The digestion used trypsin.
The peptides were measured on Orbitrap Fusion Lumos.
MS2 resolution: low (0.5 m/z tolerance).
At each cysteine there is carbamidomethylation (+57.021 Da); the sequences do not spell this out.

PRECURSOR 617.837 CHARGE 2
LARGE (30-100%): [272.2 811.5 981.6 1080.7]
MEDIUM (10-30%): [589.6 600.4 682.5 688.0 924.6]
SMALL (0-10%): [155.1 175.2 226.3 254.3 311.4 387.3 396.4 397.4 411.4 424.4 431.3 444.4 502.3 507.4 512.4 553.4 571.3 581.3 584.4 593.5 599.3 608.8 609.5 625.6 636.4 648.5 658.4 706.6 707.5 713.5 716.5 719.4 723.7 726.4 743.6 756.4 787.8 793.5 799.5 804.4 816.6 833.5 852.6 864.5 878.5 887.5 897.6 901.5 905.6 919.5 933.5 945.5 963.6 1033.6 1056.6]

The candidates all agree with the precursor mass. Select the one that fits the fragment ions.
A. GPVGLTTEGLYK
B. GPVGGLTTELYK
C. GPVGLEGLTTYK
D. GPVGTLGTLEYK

It's C: GPVGLEGLTTYK.

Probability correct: 0.99
Peak annotations: 411.4 = y3; 512.4 = y4; 625.6 = y5; 682.5 = y6; 811.5 = y7; 924.6 = y8; 981.6 = y9; 1080.7 = y10; 589.6 = y11++; 155.1 = b2; 254.3 = b3; 311.4 = b4; 424.4 = b5; 553.4 = b6; 793.5 = y7-H2O; 963.6 = y9-H2O; 226.3 = a3; 396.4 = a5; 897.6 = a10